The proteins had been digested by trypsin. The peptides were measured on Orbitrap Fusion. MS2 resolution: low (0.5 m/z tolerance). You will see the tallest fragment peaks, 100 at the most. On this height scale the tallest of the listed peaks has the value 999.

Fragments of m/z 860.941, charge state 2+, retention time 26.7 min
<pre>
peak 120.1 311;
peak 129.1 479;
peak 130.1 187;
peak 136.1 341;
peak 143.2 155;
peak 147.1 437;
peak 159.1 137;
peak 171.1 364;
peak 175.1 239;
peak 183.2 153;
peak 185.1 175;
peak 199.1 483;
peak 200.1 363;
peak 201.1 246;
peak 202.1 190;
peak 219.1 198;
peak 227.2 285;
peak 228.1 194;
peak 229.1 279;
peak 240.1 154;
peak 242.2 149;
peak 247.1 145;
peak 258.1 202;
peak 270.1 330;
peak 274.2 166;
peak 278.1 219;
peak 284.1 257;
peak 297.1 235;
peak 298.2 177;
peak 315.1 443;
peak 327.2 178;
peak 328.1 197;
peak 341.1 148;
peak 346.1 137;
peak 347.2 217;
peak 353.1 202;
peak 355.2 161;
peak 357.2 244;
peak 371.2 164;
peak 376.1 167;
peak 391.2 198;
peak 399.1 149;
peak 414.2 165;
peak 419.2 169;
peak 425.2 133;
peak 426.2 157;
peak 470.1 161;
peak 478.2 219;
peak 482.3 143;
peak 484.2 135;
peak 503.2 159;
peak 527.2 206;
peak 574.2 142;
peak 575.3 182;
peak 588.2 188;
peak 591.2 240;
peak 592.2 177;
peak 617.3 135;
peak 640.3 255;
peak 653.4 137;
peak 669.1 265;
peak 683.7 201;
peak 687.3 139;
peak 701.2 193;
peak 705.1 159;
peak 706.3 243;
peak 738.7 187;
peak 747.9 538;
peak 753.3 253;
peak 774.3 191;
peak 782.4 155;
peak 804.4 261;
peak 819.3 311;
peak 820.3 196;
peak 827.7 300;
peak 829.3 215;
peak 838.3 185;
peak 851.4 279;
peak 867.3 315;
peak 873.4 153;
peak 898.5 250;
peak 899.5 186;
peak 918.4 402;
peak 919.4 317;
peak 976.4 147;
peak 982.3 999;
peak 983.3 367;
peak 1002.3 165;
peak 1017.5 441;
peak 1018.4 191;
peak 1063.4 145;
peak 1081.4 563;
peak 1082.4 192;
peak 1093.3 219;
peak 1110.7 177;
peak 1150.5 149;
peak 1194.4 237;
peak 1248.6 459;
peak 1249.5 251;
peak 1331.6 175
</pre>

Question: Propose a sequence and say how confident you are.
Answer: {"ILGATDSSGHLMFLMK": "near certain"}

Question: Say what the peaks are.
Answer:
* 147.1 = y1
* 278.1 = y2
* 391.2 = y3
* 669.1 = y5
* 782.4 = y6
* 976.4 = y8
* 1063.4 = y9
* 1150.5 = y10
* 747.9 = y14++
* 804.4 = y15++
* 227.2 = b2
* 284.1 = b3
* 355.2 = b4
* 129.1 = y1-H2O
* 640.3 = b7-H2O
* 199.1 = a2
* 327.2 = a4
* 120.1 = imm F